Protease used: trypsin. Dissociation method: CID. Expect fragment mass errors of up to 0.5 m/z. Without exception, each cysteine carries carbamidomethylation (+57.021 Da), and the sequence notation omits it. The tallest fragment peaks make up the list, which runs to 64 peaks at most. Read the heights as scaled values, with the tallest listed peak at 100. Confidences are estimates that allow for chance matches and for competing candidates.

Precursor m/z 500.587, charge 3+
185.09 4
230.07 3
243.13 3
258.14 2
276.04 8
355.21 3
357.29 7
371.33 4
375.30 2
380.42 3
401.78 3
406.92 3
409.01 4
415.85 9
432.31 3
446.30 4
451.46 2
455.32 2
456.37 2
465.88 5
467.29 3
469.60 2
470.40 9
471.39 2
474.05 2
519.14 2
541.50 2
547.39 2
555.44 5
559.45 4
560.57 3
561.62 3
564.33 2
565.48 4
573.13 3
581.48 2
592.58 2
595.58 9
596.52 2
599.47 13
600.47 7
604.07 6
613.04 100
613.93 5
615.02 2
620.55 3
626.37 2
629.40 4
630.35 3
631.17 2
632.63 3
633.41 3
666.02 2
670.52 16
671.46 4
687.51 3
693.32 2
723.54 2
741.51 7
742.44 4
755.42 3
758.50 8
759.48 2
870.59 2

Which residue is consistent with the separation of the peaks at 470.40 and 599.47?
The gap comes to 129.07. The residue that fits is glutamate (E), residue mass 129.04.

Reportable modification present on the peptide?
The answer is no.

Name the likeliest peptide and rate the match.
CDPEKEAAELPIK, probability 0.99

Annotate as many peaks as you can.
- 357.29: y3 +PIK
- 470.40: y4 +L
- 599.47: y5 +E
- 741.51: y7 +AA
- 870.59: y8 +E
- 613.04: y11++ +PEK
- 276.04: b2 +CD
- 415.85: b7++
- 355.21: b3-H2O
- 670.52: y6 or y12++
- 471.39: y4 isotope
- 742.44: y7 isotope

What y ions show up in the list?
y3, y4, y5, y7, y8 and y11.